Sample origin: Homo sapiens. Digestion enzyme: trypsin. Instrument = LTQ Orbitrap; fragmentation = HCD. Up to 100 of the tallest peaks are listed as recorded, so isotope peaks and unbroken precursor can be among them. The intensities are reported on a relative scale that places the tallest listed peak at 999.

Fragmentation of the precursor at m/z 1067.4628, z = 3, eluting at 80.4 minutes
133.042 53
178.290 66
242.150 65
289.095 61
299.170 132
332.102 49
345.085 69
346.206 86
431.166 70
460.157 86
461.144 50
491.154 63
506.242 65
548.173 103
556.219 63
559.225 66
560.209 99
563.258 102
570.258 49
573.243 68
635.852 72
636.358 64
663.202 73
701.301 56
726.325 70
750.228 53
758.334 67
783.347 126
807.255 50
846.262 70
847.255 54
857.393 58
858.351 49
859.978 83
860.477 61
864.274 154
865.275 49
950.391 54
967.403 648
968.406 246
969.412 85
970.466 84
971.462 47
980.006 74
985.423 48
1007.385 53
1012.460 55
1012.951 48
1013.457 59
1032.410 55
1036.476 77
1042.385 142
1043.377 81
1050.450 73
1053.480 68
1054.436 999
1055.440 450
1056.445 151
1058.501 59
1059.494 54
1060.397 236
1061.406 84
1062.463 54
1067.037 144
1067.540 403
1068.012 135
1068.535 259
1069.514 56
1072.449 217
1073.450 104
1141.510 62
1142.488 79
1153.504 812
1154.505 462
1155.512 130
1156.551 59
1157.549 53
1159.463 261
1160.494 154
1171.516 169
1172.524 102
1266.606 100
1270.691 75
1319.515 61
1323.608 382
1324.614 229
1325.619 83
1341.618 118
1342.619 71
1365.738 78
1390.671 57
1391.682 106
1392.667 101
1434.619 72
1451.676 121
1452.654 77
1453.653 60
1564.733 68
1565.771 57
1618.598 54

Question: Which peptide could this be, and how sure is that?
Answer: DSC(cam)QGDSGGPVVC(cam)NGQLQGIVSW(ox)GYGC(cam)AQK
How sure: 0.90

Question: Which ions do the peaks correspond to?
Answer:
y3: 346.206
y4: 506.242
y5: 563.258
y6: 726.325
y7: 783.347
y8: 985.423
y9: 1072.449
y10: 1171.516
y12: 1341.618
b4: 491.154
b5: 548.173
b6: 663.202
b7: 750.228
b8: 807.255
b9: 864.274
b11: 1060.397
b12: 1159.463
b13: 1319.515
b16: 1618.598
y9-H2O: 1054.436
y10-H2O: 1153.504
y11-H2O: 1266.606
y12-H2O: 1323.608
y13-H2O: 1451.676
y13-NH3: 1452.654
y14-H2O: 1564.733
y18-H2O(2+): 1012.460
y19-NH3(2+): 1062.463
b3-H2O: 345.085
b9-H2O: 846.262
b9-NH3: 847.255
b11-H2O: 1042.385
internal-QL: 242.150
internal-C(cam)Q: 289.095
internal-GQL: 299.170
internal-C(cam)NG: 332.102
internal-VC(cam)NG: 431.166
internal-C(cam)NGQ: 460.157
internal-C(cam)QGD: 461.144
C(cam) immonium: 133.042
b9 isotope: 865.275
y9-H2O isotope: 1055.440
y9-H2O 2nd isotope: 1056.445
b11 isotope: 1061.406
y9 isotope: 1073.450
y10-H2O isotope: 1154.505
y10-H2O 2nd isotope: 1155.512
y10 isotope: 1172.524
y12-H2O isotope: 1324.614
y12-H2O 2nd isotope: 1325.619
y12 isotope: 1342.619
y13-NH3 isotope: 1453.653

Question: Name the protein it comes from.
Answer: Putative trypsin-6 (PRSS3P2, Q8NHM4), residues 194 to 223; it is shared, with other genes numbering 1.